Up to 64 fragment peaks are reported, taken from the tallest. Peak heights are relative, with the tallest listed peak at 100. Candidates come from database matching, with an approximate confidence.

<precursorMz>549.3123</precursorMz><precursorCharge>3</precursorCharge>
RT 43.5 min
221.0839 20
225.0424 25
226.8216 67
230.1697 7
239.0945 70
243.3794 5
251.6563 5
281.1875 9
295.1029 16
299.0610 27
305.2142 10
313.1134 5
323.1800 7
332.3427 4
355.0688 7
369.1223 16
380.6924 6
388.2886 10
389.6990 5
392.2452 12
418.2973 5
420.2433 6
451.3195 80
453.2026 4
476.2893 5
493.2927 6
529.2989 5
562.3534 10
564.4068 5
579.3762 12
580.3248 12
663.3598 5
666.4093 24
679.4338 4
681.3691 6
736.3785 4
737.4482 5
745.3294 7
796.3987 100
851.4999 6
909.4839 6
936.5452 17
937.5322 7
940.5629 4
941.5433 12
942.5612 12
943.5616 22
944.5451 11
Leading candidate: (+304.21)-STSTDLASQK(+304.21)
Confidence: confident, 99%
Mods: a TMTpro tag on the N-terminus and a TMTpro tag on K10
Chemical formula: C57[13C]14H122N14[15N]4O25
Error: -1.8 ppm
Intensity explained: 39%
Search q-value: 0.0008
Source protein: Cell wall surface anchor family protein (Bd1449, Q6MN16)
Residues whose order the peaks leave open: none
Fragment annotation:
tag ion 305.2142
b1 392.2452
y1 451.3195
b2 493.2927
y2-NH3 562.3534
y2 579.3762
b3 580.3248
b4-H2O 663.3598
y3 666.4093
b4 681.3691
y4 737.4482
b5 796.3987
b6 909.4839

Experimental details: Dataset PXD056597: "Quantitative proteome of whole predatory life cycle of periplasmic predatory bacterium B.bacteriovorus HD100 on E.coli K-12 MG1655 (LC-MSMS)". Species: Bdellovibrio bacteriovorus HD100. Recorded for this sample: strain: HD100 and K-12 MG1655; material: cell pellet; genotype: wild type; medium: Ca/HEPES buffer. Peptides were produced with trypsin as the protease. Instrument | Orbitrap Fusion Lumos.